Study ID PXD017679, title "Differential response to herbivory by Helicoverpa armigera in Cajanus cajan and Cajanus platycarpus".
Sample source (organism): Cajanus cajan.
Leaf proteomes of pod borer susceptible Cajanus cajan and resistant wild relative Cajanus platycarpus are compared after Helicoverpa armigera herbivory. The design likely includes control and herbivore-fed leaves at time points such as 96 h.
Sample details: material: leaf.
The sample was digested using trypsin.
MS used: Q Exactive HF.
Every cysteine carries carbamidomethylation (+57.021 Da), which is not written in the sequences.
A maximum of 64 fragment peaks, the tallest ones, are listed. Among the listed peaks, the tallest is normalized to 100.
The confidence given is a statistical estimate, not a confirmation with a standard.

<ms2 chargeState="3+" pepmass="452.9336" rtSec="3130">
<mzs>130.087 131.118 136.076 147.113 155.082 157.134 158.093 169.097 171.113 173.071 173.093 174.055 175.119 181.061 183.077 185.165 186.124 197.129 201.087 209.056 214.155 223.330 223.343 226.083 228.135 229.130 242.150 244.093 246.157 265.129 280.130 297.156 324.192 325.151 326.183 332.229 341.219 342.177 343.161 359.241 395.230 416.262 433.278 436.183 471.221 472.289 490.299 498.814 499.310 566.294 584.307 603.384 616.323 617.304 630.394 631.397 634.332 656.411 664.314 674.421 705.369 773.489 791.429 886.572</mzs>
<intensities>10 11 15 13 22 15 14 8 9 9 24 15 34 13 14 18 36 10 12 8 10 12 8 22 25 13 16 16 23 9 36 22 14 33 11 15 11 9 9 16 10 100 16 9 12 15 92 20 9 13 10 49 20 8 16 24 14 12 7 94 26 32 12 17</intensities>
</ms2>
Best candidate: ENVQLVALGTGKK (99%)
Formula: C59H105N17O19
Mass error: +1.3 ppm
Matched intensity: 43%
Backbone bonds with an ion: 10 of 12
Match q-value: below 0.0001
Protein: Granule-bound starch synthase 1, chloroplastic/amyloplastic (KK1_002097, A0A151SMA7)
Protein positions: 435-447
Precursor neutral mass: 1355.779 Da
Stretches of unproven order: E1-N2, G11-K12
Assignments:
130.087,y1-17
147.113,y1
226.083,b2-18
242.150,int. ALG
244.093,b2
325.151,b3-18
332.229,y3
341.219,int. VQL
342.177,int. NVQ
343.161,b3
433.278,y4
471.221,b4
472.289,y5-18
490.299,y5
498.814,y10-18(2+)
499.310,y10-17(2+)
566.294,b5-18
584.307,b5
603.384,y6
656.411,y7-18
674.421,y7
773.489,y8
886.572,y9